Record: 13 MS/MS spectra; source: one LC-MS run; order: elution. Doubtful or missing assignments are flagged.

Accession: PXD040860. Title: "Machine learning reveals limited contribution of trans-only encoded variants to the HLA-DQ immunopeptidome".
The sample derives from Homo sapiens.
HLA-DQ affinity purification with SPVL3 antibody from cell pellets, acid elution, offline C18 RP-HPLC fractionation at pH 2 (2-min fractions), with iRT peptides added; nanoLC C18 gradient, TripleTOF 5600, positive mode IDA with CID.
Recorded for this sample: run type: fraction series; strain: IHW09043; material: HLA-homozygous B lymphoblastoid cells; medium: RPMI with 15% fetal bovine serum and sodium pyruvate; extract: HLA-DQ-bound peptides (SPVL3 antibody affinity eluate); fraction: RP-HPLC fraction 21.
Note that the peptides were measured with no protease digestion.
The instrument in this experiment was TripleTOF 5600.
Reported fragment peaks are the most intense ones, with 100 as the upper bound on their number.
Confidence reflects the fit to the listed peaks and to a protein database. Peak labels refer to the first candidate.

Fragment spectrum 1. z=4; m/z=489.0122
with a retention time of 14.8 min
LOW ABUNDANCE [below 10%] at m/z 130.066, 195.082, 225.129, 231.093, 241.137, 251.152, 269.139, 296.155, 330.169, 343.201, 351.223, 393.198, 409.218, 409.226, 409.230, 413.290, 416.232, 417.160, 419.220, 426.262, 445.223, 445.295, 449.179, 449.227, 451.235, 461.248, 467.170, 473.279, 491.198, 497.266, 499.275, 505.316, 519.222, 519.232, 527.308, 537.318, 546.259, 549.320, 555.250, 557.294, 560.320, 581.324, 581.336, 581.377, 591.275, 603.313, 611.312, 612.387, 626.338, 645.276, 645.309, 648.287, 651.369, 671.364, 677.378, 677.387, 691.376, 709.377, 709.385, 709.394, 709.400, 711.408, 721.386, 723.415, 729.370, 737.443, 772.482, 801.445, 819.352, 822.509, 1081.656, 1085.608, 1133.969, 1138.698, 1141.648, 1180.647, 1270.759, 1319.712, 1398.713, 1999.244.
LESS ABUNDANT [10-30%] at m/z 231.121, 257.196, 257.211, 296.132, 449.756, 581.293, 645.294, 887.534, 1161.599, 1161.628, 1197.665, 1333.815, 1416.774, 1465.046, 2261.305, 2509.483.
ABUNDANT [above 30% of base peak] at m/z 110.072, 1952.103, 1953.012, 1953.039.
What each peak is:
110.072 Imm-H
269.139 b5++
296.132 b3
409.218 b4
491.198 y3-NH3
549.320 y8-CH4SO++
581.293 y4-CH4SO
581.324 y8++
645.294 y4
709.394 y5-CH4SO
723.415 b13++
1161.628 y8
1180.647 b11
1319.712 y10
1416.774 y11
1953.039 p
Proposed peptide: GTHLQPGTKFIKHWRM[+15.9949]
Confidence: leaning
Close rivals: GTHLQPGTKFIKHW[+15.9949]RM (doubtful)

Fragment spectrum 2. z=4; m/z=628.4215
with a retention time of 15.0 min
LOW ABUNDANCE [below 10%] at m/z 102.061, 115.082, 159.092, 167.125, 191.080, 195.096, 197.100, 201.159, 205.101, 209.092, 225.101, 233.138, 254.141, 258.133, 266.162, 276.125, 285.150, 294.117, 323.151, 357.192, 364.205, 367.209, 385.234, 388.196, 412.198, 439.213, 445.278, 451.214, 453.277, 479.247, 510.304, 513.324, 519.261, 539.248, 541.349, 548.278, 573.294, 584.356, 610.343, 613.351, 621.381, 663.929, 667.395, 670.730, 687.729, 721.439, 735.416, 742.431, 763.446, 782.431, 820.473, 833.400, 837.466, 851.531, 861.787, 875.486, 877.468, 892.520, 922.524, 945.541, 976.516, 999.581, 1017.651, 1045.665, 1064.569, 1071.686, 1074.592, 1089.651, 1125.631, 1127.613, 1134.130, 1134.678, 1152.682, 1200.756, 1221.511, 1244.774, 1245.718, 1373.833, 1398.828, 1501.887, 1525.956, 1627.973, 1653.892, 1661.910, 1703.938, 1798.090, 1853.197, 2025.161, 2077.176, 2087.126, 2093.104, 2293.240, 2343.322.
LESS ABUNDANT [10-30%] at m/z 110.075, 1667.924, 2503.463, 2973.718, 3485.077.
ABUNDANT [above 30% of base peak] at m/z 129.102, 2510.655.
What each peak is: no assignments
Proposed peptide: no peptide assigned

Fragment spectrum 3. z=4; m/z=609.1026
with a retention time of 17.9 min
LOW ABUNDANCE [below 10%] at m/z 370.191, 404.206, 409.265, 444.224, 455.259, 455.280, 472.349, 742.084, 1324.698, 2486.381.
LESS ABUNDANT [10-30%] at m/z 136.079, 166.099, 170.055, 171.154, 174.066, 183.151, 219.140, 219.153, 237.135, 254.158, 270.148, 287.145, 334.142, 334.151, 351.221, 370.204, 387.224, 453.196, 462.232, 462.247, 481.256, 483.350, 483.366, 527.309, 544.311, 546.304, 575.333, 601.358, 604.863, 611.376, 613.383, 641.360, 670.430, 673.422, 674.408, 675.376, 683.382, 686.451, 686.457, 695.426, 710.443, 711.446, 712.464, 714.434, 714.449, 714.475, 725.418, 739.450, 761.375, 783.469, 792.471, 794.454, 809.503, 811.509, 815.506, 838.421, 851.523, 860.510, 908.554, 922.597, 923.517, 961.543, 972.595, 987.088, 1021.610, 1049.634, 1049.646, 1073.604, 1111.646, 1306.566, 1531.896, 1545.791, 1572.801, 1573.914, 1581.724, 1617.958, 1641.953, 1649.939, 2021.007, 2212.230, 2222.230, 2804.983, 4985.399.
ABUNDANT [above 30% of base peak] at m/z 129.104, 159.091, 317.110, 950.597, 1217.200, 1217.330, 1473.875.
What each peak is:
159.091 Imm-W
183.151 a2
334.142 y2
387.224 y6++
444.224 y3-H2O
462.232 y3
601.358 b5
714.434 b6
961.543 y8
1049.634 b9
1217.200 p++
1573.914 b14
Proposed peptide: LPPRHLHVVHTGKTSVVIKWE
Confidence: fairly confident
Precursor error: +0.3 ppm
Explained intensity: 17%
Bonds covered: 8 of 20
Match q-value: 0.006

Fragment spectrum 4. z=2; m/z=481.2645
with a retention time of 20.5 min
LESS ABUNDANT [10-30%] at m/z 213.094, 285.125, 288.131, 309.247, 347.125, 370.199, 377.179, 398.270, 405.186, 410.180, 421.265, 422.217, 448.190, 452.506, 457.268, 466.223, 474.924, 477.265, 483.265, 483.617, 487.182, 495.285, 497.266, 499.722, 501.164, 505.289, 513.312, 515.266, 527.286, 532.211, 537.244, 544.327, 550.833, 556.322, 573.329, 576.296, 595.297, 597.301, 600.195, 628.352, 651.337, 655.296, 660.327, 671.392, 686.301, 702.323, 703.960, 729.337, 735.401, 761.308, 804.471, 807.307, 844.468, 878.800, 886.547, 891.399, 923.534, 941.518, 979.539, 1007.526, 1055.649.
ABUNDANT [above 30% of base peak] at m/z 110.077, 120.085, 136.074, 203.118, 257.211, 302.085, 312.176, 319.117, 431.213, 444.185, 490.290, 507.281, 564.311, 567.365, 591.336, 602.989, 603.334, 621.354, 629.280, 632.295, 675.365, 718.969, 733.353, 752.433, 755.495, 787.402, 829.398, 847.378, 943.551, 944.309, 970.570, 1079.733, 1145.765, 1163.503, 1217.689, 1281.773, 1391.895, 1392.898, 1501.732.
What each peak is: no assignments
Proposed peptide: unassigned

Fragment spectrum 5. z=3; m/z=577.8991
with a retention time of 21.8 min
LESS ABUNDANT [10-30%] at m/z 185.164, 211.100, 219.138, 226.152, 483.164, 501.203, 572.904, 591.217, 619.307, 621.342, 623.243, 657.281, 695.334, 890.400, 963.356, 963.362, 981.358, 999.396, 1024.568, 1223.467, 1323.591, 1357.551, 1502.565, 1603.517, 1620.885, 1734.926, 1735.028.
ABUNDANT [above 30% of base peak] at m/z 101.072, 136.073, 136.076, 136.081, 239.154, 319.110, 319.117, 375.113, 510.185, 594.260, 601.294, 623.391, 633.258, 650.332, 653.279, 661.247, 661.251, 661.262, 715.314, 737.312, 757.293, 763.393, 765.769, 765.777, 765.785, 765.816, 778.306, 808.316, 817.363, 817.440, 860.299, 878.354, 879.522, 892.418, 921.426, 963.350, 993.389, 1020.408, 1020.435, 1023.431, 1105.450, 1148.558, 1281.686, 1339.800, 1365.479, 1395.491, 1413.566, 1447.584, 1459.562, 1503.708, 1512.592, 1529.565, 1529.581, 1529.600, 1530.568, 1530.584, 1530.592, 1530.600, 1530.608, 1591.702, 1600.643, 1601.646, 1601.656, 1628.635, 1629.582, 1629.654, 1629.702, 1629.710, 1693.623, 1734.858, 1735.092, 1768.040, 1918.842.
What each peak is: no assignments
Proposed peptide: unknown

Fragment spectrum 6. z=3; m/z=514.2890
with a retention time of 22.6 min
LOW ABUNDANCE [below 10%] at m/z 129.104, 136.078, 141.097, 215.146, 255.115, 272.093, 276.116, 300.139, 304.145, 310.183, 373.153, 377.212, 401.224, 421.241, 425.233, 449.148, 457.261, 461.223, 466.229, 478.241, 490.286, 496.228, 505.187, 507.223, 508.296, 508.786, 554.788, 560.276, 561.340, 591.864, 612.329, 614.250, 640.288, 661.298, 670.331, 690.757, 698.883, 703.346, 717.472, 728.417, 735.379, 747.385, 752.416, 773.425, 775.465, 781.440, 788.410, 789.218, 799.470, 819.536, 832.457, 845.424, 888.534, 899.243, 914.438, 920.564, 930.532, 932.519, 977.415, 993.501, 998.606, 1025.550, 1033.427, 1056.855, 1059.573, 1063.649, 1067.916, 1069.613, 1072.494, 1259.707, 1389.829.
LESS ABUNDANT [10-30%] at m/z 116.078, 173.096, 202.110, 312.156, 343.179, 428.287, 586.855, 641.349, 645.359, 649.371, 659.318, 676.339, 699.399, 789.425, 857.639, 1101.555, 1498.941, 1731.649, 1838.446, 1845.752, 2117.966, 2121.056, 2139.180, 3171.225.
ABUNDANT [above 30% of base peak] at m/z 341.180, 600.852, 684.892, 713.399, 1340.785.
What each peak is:
136.078 Imm-Y
341.180 y4
343.179 b3
508.296 p-H2O+++
508.786 b9++
600.852 b11++
649.371 b12++
659.318 b6-NH3
676.339 b6
684.892 b13++
713.399 b14++
789.425 b7
Proposed peptide: ADRYVAIARALPAGP
Confidence: fairly confident
Precursor error: -4.5 ppm
Explained intensity: 32%
Bonds covered: 8 of 14
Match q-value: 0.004

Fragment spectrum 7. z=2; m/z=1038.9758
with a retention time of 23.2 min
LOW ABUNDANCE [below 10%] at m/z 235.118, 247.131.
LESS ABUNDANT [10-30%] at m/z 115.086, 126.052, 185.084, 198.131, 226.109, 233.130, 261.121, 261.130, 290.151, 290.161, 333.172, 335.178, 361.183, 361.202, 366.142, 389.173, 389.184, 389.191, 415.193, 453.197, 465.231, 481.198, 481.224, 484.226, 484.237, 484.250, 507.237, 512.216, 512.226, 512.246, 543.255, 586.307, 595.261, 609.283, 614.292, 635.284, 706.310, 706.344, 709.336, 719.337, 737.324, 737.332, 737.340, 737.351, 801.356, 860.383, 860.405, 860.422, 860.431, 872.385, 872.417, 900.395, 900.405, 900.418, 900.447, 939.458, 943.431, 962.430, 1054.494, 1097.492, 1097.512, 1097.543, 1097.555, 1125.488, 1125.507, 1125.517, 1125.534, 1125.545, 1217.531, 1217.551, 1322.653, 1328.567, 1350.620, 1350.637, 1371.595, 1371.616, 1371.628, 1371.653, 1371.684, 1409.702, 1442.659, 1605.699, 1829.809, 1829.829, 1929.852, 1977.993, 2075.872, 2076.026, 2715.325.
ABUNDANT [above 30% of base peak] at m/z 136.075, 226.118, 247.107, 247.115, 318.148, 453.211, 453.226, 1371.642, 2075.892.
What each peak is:
136.075 Imm-Y
226.118 PAG internal
233.130 a2
247.115 y2
261.121 b2
290.151 a3
318.148 b3
389.184 YPQ internal
512.226 PGYGH internal
543.255 PGYPQ internal
609.283 b11++
614.292 PAGYPQ internal
635.284 y5
706.310 b6
860.383 b8
860.405 y8
900.395 y17-NH3++
1054.494 y10
1217.531 b11
1371.616 y13
1442.659 b14
1605.699 b15
Proposed peptide: YPGYPQPGYGHPAGYPQPM
Confidence: confident
Precursor error: +8.2 ppm
Explained intensity: 30%
Bonds covered: 9 of 18
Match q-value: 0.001

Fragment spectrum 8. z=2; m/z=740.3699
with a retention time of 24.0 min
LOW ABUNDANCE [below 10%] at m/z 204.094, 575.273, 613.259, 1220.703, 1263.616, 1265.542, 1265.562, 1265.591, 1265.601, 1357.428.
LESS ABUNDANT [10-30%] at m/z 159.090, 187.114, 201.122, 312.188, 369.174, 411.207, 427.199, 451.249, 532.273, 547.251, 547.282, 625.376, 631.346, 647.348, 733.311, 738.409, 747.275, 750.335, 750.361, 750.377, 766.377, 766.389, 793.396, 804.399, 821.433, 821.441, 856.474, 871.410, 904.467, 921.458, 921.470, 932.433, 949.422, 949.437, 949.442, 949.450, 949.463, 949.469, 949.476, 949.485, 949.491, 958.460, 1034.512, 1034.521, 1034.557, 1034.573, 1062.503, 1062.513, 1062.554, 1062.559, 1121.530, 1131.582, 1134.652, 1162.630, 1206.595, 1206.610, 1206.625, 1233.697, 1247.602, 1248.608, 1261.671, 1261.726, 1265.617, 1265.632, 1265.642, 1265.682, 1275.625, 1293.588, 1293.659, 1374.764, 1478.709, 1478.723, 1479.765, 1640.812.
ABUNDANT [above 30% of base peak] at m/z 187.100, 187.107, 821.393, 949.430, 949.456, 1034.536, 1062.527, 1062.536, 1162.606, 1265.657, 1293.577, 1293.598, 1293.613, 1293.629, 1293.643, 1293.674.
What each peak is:
187.107 y2
411.207 b7++
647.348 b5
750.361 b6
821.393 b7
921.458 a8
932.433 b8-NH3
949.456 b8
1062.536 b9
1131.582 b10-H2O
1206.595 b11
1265.632 a12
1275.625 b12-H2O
1293.629 b12
Proposed peptide: RITFECAQISGSPA
Confidence: fairly confident
Precursor error: +4.4 ppm
Explained intensity: 22%
Bonds covered: 7 of 13
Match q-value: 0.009

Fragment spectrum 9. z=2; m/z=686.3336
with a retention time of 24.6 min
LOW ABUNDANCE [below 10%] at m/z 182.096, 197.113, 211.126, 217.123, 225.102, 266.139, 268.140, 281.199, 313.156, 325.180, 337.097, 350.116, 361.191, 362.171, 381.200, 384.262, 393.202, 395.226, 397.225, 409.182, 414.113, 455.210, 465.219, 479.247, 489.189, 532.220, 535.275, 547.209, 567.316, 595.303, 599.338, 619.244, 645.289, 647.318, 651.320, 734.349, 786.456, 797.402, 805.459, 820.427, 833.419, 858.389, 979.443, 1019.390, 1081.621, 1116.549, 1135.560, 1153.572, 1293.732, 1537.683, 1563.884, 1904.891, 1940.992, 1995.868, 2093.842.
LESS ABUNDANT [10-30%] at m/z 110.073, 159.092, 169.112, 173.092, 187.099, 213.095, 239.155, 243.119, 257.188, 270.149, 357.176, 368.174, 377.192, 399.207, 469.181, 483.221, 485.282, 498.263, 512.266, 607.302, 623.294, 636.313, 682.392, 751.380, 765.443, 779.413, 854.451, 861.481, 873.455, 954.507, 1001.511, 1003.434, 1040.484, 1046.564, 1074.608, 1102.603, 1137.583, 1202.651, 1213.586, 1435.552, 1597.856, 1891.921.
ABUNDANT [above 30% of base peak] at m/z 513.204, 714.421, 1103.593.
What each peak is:
110.073 Imm-H
399.207 y8++
498.263 y5
607.302 y12++
682.392 y7
779.413 y8-H2O
797.402 y8
854.451 y9
1001.511 y10
1116.549 y11
1213.586 y12
Proposed peptide: ASPDFGDIAVSHVG
Confidence: fairly confident
Precursor error: +4.4 ppm
Explained intensity: 12%
Bonds covered: 7 of 13
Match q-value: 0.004

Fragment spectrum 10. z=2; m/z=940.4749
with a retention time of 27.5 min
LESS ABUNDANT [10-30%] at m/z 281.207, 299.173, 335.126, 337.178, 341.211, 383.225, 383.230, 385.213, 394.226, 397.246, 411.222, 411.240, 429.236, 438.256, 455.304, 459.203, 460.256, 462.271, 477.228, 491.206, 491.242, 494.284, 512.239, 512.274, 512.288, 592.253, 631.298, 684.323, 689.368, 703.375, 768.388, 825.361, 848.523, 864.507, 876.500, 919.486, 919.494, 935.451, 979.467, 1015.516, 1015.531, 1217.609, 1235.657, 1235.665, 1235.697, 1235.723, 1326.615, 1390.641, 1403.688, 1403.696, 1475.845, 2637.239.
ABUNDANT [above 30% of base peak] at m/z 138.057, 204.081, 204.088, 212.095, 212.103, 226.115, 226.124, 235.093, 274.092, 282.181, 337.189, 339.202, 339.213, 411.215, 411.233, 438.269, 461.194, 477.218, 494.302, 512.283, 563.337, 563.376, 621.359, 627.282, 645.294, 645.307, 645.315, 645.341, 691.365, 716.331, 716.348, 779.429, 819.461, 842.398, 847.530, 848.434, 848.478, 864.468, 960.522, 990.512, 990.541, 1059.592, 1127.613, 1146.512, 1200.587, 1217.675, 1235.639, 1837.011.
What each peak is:
212.103 b2
235.093 y2
459.203 y4-H2O
477.218 y4
645.307 y6
703.375 b7-NH3
716.348 y7
848.478 b8
919.494 b9
990.541 b10
1217.609 b13-H2O
1235.639 b13
Proposed peptide: NPAPQIVQAASSAPALETD
Confidence: fairly confident
Precursor error: +1.6 ppm
Explained intensity: 14%
Bonds covered: 8 of 18
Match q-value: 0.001

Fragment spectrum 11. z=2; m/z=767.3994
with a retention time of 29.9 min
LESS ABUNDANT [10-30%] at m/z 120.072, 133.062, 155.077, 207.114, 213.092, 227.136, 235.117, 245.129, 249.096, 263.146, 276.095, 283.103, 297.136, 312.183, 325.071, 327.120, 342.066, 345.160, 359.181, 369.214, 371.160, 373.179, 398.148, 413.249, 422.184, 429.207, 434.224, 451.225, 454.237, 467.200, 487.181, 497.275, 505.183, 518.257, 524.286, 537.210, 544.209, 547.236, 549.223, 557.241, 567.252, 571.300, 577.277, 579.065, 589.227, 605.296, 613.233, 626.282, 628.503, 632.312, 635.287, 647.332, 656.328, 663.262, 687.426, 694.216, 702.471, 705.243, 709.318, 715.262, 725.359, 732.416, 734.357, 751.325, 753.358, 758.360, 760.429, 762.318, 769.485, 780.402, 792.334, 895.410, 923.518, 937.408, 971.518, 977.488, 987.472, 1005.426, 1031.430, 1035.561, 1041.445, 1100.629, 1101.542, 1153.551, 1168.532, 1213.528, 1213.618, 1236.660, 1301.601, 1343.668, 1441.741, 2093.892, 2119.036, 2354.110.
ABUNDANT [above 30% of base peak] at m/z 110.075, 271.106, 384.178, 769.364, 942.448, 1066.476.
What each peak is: no assignments
Proposed peptide: no confident match

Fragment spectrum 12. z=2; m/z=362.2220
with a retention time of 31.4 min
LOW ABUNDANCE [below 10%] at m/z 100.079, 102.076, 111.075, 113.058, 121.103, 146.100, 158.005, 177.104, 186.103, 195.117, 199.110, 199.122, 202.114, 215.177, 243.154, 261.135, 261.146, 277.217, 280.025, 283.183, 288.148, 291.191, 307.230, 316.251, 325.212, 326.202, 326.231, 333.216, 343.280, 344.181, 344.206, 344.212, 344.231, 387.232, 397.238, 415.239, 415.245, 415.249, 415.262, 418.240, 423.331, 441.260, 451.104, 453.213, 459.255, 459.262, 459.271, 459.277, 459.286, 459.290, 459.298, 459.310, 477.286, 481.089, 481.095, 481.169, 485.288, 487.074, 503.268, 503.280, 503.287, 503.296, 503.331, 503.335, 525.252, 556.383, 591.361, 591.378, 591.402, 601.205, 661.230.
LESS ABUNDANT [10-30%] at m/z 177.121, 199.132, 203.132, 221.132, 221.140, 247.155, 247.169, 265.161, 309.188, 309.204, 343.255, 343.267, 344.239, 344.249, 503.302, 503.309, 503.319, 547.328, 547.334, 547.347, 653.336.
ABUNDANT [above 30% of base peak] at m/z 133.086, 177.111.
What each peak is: no assignments
Proposed peptide: no peptide assigned

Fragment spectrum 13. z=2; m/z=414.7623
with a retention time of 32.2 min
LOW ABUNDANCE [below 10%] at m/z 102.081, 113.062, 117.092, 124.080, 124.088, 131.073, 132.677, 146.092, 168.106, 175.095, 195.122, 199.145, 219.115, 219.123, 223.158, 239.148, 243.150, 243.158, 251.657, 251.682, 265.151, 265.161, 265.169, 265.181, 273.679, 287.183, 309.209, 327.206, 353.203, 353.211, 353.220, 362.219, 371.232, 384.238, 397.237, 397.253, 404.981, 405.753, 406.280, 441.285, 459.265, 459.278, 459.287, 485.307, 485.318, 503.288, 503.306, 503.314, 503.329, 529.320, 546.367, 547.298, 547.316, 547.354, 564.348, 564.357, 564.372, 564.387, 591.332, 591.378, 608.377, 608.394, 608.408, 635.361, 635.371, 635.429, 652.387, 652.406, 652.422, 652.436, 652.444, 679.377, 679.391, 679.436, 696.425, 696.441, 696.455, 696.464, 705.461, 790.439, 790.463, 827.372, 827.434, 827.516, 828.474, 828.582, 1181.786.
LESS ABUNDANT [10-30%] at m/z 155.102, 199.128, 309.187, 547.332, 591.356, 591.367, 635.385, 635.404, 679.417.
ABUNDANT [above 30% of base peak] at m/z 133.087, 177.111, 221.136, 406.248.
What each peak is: no assignments
Proposed peptide: unassigned